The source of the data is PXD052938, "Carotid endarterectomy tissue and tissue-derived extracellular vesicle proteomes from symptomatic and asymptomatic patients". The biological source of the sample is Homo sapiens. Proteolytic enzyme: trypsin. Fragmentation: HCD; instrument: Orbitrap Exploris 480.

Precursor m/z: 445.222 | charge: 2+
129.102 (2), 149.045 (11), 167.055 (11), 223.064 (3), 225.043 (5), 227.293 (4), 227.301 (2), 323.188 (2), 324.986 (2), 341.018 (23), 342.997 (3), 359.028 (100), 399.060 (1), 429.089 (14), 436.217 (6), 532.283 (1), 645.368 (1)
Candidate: EDLDRNK
Chance of being right: 65%
What each peak is: y1-H2O at 129.10, y5 2+ at 323.19, parent-H2O 2+ at 436.22, y4 at 532.28, y5 at 645.37